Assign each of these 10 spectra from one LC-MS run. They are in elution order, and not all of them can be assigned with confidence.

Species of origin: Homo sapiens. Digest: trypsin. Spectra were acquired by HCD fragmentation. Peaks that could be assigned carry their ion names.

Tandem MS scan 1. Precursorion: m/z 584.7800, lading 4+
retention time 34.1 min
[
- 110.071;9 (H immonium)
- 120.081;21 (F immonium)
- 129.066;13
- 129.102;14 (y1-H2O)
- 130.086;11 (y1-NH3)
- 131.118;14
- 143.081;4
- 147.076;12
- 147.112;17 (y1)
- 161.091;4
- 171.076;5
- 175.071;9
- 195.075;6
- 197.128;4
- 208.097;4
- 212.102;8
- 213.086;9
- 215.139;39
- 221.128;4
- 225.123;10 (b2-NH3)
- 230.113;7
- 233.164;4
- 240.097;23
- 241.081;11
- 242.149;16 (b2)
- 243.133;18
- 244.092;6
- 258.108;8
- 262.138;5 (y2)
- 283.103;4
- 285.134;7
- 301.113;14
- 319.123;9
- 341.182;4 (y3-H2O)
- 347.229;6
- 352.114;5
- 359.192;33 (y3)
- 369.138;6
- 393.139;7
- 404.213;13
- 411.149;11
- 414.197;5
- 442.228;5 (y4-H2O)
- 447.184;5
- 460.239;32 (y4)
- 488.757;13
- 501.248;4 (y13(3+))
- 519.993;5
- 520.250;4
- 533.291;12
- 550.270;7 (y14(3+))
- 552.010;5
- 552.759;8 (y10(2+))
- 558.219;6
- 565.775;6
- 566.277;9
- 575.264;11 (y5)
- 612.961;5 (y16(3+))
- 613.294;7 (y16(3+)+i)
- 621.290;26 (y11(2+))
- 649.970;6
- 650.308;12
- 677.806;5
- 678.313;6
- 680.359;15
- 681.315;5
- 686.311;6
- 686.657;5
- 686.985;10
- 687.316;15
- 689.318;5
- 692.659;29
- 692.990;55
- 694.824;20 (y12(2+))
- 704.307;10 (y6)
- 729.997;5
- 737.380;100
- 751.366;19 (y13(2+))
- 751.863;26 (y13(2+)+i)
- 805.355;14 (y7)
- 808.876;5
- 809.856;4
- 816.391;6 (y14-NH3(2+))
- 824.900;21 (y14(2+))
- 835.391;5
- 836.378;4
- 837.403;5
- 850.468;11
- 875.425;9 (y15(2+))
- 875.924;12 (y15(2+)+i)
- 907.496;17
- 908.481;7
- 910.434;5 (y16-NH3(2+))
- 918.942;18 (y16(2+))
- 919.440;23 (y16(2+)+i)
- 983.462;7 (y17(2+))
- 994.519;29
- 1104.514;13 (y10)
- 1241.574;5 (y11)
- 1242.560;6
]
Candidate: LQQ(deam)ESTFLFHGNKTEDTPDK
Confidence in the match: about even
Lower-ranked matches: LQ(deam)QESTFLFHGNKTEDTPDK (less likely); LQQESTFLFHGNKTEDTPDK at M+1 (less likely)
From protein: Nuclear pore complex protein Nup50 (NUP50, Q9UKX7); Precursor neutral mass: 2335.091 Da

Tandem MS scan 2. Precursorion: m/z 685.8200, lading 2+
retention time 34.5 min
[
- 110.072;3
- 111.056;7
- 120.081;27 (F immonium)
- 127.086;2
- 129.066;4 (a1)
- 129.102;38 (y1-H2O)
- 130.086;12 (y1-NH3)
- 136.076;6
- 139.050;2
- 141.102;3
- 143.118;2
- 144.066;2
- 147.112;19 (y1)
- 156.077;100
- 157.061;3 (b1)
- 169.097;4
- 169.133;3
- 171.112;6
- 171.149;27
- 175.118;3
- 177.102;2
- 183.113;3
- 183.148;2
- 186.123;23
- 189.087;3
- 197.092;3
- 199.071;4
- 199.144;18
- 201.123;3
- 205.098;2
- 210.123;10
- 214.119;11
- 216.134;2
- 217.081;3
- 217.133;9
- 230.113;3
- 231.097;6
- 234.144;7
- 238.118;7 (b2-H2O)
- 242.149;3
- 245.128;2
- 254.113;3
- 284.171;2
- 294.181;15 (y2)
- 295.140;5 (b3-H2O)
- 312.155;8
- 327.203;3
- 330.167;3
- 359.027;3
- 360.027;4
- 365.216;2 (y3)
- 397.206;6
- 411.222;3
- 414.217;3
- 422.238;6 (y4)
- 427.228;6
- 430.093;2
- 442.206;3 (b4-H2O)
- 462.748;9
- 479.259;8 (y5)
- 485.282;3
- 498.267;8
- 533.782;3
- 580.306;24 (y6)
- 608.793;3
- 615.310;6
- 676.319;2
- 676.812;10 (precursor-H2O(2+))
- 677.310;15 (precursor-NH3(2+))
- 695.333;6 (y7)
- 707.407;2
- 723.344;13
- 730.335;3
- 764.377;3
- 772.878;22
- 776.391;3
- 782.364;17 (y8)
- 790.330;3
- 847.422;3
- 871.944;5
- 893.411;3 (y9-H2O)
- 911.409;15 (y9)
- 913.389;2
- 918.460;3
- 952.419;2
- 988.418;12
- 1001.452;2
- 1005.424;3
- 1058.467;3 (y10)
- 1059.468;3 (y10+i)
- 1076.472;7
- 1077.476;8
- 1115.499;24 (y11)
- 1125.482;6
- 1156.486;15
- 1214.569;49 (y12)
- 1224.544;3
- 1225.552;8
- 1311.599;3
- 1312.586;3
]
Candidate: (ac)-NVGFESDTGGAFK
Confidence in the match: highly likely
Lower-ranked matches: n/a
Modified residues: acetylation on the N-terminus; From protein: Nuclear pore complex protein Nup50 (NUP50, Q9UKX7); Precursor neutral mass: 1369.625 Da

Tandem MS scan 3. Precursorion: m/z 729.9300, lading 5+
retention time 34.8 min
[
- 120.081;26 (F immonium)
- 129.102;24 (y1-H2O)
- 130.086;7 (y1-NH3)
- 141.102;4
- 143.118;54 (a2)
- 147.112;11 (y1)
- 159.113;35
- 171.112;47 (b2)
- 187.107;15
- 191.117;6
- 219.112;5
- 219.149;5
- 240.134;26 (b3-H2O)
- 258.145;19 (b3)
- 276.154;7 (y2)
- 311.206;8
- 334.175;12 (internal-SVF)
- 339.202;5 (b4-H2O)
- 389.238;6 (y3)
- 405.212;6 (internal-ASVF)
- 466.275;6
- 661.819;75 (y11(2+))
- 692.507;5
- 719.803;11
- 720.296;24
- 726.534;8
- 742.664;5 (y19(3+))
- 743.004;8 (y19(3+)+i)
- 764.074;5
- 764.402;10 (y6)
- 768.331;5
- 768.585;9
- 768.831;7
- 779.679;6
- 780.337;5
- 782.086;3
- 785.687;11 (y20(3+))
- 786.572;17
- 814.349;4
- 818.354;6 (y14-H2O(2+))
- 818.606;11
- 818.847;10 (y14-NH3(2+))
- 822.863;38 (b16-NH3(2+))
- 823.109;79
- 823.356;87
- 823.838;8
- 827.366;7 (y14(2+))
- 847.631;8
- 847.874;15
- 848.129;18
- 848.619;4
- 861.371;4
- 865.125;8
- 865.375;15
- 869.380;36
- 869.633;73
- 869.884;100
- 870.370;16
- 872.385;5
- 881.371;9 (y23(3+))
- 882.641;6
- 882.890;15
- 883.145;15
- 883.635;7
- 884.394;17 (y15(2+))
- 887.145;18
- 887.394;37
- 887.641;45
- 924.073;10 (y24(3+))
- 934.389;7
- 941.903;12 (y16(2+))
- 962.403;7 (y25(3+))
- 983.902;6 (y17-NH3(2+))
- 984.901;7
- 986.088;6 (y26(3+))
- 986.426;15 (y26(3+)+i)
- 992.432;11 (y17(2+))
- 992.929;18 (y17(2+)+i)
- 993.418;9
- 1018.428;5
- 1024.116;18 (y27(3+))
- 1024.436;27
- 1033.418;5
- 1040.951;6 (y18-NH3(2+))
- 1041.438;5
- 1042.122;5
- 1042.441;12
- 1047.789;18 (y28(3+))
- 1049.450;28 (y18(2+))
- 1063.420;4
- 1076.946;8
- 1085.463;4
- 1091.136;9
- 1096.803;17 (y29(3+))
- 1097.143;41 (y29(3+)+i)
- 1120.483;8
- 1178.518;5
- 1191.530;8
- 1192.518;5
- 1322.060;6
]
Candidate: VASVFANADKGDDEKNTDNSEDSRAEDNFNLEK at M+1
Confidence in the match: highly likely
Lower-ranked matches: n/a
Modified residues: none; From protein: Protein polybromo-1 (PBRM1, Q86U86); Precursor neutral mass: 3644.614 Da (M+1 peak)

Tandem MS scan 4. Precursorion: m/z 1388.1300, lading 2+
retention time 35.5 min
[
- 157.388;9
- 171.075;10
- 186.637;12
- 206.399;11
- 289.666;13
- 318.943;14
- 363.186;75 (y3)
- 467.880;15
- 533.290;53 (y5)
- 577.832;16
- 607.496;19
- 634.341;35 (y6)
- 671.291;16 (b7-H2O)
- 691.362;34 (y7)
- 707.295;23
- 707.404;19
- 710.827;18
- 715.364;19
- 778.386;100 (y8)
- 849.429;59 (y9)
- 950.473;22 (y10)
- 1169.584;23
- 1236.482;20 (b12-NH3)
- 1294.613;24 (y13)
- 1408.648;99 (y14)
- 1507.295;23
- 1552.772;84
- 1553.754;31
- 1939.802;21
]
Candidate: ASVNSETESSFNINENTTASGTGLSEK at M+1
Confidence in the match: highly likely
Lower-ranked matches: n/a
Modified residues: none; From protein: mRNA cap guanine-N(7) methyltransferase (RNMT, O43148); Precursor neutral mass: 2774.245 Da (M+1 peak)

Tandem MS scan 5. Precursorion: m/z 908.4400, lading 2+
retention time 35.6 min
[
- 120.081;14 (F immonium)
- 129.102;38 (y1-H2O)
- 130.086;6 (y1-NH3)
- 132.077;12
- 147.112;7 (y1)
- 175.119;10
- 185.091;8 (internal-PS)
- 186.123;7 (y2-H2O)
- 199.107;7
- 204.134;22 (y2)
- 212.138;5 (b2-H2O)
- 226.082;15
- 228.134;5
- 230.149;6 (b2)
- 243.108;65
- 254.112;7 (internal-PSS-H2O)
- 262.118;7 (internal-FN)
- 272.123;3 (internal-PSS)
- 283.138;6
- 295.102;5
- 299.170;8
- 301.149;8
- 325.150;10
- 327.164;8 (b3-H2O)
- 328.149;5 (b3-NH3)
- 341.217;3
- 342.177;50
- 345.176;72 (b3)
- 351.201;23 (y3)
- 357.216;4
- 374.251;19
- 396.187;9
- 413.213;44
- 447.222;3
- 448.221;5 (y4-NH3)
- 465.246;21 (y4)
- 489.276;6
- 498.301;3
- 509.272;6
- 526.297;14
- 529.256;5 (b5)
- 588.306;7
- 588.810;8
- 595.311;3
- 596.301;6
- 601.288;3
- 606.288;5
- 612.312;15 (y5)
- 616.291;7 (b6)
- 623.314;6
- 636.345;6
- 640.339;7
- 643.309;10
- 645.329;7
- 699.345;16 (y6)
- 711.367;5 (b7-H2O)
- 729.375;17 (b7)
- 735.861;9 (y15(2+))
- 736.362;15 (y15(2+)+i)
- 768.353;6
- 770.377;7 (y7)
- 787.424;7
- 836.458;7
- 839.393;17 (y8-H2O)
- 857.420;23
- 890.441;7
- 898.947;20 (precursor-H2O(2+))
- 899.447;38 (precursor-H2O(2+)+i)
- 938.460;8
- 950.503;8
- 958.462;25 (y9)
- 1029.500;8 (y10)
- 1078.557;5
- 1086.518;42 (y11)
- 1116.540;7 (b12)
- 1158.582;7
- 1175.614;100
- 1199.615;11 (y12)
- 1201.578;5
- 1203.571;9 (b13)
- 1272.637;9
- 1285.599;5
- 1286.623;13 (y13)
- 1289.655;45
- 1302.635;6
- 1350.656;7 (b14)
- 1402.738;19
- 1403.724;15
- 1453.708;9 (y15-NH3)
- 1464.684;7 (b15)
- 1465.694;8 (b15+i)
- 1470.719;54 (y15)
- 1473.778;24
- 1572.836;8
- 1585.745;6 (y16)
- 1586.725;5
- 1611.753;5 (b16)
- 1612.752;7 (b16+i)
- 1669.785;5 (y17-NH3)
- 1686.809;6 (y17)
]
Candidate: KTDPSSLGATSASFNFGK at M+1
Confidence in the match: highly likely
Lower-ranked matches: n/a
Modified residues: none; From protein: Nuclear pore complex protein Nup50 (NUP50, Q9UKX7); Precursor neutral mass: 1814.865 Da (M+1 peak)

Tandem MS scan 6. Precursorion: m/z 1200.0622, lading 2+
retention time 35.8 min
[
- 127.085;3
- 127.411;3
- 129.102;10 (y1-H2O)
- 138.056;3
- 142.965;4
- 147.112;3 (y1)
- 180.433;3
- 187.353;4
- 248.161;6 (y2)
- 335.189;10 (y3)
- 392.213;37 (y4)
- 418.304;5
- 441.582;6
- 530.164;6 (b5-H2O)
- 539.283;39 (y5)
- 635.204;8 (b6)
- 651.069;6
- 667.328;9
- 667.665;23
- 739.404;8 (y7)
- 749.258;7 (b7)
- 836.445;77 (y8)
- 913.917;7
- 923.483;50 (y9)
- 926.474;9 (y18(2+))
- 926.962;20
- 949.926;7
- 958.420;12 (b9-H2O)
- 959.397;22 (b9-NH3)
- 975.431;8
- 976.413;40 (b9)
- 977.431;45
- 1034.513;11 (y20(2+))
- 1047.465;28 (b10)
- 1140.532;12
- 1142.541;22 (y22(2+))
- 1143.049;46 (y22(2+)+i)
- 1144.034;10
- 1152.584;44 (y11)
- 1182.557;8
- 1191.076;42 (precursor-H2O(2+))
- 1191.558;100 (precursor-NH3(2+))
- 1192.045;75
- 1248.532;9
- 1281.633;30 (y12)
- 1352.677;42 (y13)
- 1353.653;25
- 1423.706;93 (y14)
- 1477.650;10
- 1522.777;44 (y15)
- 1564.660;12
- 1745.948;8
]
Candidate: N(deam)SESESNKVAAETQSPSLFGSTK
Confidence in the match: more likely than not
Lower-ranked matches: NSESESN(deam)KVAAETQSPSLFGSTK (less likely)
Localization is not certain.
From protein: Nuclear pore complex protein Nup50 (NUP50, Q9UKX7); Precursor neutral mass: 2398.110 Da

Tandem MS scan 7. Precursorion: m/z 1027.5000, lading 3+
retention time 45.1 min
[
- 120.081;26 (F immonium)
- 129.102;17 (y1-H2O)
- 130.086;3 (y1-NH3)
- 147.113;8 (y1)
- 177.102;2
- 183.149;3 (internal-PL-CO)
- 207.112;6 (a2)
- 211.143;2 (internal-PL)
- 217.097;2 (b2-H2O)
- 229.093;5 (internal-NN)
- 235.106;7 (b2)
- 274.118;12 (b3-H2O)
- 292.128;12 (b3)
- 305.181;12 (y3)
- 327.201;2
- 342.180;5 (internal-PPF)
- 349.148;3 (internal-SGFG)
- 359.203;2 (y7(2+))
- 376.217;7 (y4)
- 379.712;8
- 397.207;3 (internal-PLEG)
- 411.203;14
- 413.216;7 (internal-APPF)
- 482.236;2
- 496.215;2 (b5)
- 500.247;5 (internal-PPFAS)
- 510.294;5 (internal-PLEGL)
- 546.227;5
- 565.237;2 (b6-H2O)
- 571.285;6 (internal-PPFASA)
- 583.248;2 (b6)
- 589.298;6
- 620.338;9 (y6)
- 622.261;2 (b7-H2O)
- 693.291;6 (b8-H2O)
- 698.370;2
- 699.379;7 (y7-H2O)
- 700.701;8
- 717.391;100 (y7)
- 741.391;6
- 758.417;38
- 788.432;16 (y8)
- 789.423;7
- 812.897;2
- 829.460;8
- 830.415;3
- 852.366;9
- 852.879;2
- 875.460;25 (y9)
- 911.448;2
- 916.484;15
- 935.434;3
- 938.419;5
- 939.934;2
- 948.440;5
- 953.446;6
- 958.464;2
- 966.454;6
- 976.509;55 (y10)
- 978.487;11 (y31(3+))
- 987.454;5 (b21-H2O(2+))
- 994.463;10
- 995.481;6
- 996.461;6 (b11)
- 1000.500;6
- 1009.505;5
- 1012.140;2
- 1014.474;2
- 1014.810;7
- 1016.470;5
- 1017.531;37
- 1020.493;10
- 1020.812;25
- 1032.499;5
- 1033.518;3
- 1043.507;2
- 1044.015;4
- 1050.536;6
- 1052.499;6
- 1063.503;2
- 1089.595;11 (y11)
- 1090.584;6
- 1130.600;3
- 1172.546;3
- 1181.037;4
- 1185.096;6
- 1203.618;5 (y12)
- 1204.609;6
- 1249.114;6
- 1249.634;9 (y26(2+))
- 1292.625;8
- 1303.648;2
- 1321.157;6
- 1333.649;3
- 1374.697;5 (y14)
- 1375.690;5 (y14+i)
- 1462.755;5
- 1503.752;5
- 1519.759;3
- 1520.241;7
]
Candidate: FSGFGSGAGGK(carb)PLEGLSNGNNITSAPPFASAK
Confidence in the match: highly likely
Lower-ranked matches: n/a
Modified residues: carbamylation on K11; From protein: Nuclear pore complex protein Nup50 (NUP50, Q9UKX7); Precursor neutral mass: 3079.478 Da

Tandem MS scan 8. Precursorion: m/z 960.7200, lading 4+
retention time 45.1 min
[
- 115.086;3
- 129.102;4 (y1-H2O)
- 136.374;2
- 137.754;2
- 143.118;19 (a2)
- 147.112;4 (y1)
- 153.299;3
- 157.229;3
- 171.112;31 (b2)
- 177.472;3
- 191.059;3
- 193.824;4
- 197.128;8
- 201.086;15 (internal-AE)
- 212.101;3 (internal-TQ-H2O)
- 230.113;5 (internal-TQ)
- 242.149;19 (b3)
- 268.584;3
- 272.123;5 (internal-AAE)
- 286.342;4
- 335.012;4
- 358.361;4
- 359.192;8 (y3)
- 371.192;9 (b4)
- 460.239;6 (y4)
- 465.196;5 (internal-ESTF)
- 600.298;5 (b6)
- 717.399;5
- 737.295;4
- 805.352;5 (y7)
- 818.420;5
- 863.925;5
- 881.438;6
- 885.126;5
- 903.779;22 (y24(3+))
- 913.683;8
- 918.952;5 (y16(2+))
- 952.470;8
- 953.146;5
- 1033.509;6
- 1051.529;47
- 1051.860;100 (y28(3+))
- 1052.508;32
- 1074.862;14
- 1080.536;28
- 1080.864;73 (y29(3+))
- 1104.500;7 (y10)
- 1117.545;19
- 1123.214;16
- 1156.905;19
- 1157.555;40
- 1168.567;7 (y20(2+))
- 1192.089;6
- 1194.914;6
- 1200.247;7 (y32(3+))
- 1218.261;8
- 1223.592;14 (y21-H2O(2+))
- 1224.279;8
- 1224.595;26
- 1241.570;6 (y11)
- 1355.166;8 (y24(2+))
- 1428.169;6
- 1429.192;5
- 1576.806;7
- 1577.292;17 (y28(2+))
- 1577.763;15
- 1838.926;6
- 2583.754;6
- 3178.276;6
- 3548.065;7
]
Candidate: VAAETQSPSLFGSTKLQ(deam)QESTFLFHGNKTEDTPDK
Confidence in the match: about even
Lower-ranked matches: VAAETQSPSLFGSTKLQQ(deam)ESTFLFHGNKTEDTPDK (about even)
Localization is not certain.
From protein: Nuclear pore complex protein Nup50 (NUP50, Q9UKX7); Precursor neutral mass: 3838.851 Da

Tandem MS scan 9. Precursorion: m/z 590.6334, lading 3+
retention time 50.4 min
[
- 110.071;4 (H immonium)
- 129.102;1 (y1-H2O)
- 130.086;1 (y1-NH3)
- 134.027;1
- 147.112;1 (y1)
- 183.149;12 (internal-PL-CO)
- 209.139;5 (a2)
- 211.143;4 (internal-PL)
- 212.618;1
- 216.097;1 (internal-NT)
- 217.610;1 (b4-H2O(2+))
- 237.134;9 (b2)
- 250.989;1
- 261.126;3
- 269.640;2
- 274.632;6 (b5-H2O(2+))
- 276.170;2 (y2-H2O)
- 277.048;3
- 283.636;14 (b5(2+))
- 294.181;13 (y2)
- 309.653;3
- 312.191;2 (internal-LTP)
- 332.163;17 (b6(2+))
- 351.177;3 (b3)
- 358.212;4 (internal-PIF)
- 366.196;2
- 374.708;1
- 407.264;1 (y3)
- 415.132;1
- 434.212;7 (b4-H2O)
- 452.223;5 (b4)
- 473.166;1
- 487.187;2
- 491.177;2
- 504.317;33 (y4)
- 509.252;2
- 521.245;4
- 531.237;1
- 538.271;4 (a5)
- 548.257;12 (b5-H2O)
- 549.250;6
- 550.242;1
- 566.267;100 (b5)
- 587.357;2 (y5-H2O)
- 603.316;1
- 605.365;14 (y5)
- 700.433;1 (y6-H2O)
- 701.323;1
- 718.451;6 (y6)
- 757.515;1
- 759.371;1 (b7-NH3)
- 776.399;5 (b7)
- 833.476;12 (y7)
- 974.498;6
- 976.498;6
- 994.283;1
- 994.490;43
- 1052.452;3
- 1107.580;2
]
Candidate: HVNTNPLC(cam)DLTPIFK at M+1
Confidence in the match: highly likely
Lower-ranked matches: n/a
Modified residues: carbamidomethylation on C8; From protein: Nuclear pore complex protein Nup50 (NUP50, Q9UKX7); Precursor neutral mass: 1768.878 Da (M+1 peak)

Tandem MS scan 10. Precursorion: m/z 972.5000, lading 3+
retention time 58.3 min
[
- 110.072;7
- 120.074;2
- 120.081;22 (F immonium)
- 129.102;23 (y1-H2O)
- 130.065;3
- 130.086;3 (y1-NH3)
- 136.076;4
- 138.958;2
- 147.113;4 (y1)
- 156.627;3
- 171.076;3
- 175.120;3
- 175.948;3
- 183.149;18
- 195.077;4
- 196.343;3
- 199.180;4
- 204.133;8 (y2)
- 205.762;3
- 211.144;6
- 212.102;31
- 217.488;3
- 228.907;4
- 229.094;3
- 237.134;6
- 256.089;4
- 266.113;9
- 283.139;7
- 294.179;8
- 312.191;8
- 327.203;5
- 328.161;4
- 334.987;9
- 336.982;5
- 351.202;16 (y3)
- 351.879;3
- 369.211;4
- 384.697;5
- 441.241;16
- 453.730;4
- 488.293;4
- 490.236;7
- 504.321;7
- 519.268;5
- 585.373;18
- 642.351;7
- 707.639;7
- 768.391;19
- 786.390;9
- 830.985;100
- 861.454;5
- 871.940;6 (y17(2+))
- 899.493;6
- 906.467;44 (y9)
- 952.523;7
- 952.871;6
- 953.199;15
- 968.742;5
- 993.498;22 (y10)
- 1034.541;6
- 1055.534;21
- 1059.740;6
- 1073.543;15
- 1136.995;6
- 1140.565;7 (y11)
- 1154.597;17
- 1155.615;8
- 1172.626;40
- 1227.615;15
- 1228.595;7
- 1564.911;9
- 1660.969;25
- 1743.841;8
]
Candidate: (ac)-VDSSVLGSLSSVPLTGFSFSPGNSSLFGK
Confidence in the match: highly likely
Lower-ranked matches: n/a
Modified residues: acetylation on the N-terminus; From protein: Nuclear pore complex protein Nup50 (NUP50, Q9UKX7); Precursor neutral mass: 2914.478 Da